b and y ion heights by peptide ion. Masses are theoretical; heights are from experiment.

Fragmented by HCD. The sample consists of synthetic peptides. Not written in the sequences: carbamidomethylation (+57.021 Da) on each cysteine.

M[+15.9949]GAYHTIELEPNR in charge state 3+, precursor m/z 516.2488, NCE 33
175.119 (17) (y1);
193.611 (11) (y3^2+);
205.064 (8) (b2);
276.101 (4) (b3);
288.615 (4) (b5^2+);
289.162 (4) (y2);
339.139 (8) (b6^2+);
386.215 (100) (y3);
395.681 (1) (b7^2+);
439.165 (2) (b4);
460.203 (5) (b8^2+);
515.257 (31) (y4);
554.791 (7) (y9^2+);
576.224 (5) (b5);
628.341 (45) (y5);
636.323 (2) (y10^2+);
671.841 (1) (y11^2+);
677.271 (5) (b6);
700.352 (8) (y12^2+);
757.384 (59) (y6);
790.355 (3) (b7);
870.468 (19) (y7);
919.398 (7) (b8);
971.516 (15) (y8);
1032.482 (2) (b9);
1108.575 (2) (y9)

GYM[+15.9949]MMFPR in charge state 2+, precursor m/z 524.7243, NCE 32
175.119 (28) (y1);
221.092 (60) (b2);
272.172 (79) (y2);
368.127 (22) (b3);
414.682 (33) (y6^2+);
419.240 (77) (y3);
496.214 (5) (y7^2+);
550.281 (94) (y4);
681.321 (74) (y5);
828.357 (100) (y6)

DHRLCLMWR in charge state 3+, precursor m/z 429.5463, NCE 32
175.119 (48) (y1);
205.101 (19) (b3^2+);
246.623 (3) (y3^2+);
253.093 (29) (b2);
261.643 (5) (b4^2+);
341.658 (32) (b5^2+);
361.198 (70) (y2);
383.180 (1) (y5^2+);
398.200 (11) (b6^2+);
409.194 (18) (b3);
463.720 (2) (b7^2+);
492.239 (100) (y3);
517.773 (91) (y7^2+);
522.278 (10) (b4);
586.302 (18) (y8^2+);
605.323 (47) (y4);
682.309 (15) (b5);
765.353 (19) (y5);
795.393 (5) (b6);
878.438 (13) (y6);
926.434 (3) (b7)

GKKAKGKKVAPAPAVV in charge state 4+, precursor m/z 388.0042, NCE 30
118.086 (55) (y1);
186.124 (9) (b2);
217.155 (4) (y2);
314.219 (4) (b3);
332.894 (2) (b10^3+);
365.245 (6) (b11^3+);
385.256 (5) (b4);
388.924 (21) (b12^3+);
421.275 (57) (b13^3+);
444.954 (27) (b14^3+);
490.319 (6) (y10^2+);
498.837 (9) (b10^2+);
513.351 (4) (b5);
518.829 (4) (y11^2+);
547.364 (18) (b11^2+);
582.882 (100) (b12^2+);
618.395 (15) (y13^2+);
631.409 (4) (b13^2+);
666.927 (64) (b14^2+);
851.535 (3) (y9);
996.668 (4) (b10);
1164.758 (2) (b12)

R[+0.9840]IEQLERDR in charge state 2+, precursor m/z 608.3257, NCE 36
175.119 (100) (y1);
271.176 (2) (b2);
290.146 (10) (y2);
400.219 (10) (b3);
408.720 (33) (y6^2+);
446.247 (9) (y3);
473.241 (14) (y7^2+);
528.278 (4) (b4);
529.783 (58) (y8^2+);
688.374 (8) (y5);
816.432 (4) (y6);
945.475 (12) (y7);
1041.532 (24) (b8);
1058.559 (3) (y8)

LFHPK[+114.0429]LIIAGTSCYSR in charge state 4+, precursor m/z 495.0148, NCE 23
175.119 (5) (y1);
213.111 (6) (y3^2+);
261.160 (8) (b2);
262.151 (29) (y2);
293.126 (25) (y4^2+);
336.642 (30) (y5^2+);
369.208 (5) (b5^2+);
383.238 (3) (b9^3+);
387.166 (7) (y6^2+);
398.219 (22) (b3);
415.677 (2) (y7^2+);
425.214 (100) (y3);
425.750 (11) (b6^2+);
435.927 (6) (b11^3+);
464.938 (9) (b12^3+);
482.292 (26) (b7^2+);
495.271 (83) (b4);
507.737 (3) (y9^2+);
538.834 (17) (b8^2+);
574.353 (20) (b9^2+);
585.245 (78) (y4);
601.647 (3) (b15^3+);
602.864 (24) (b10^2+);
620.821 (5) (y11^2+);
653.388 (17) (b11^2+);
672.277 (54) (y5);
696.904 (9) (b12^2+);
737.409 (2) (b5);
773.325 (2) (y6);
776.919 (3) (b13^2+);
830.346 (7) (y7);
850.493 (7) (b6);
901.383 (4) (y8);
963.577 (8) (b7);
1076.661 (3) (b8);
1147.699 (1) (b9)

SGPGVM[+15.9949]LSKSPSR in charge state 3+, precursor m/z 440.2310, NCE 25
145.061 (23) (b2);
223.622 (3) (y4^2+);
359.204 (10) (y3);
446.236 (13) (y4);
461.245 (13) (y8^2+);
510.779 (13) (y9^2+);
539.290 (60) (y10^2+);
574.331 (7) (y5);
587.816 (100) (y11^2+);
616.327 (17) (y12^2+);
661.363 (7) (y6);
745.355 (3) (b8)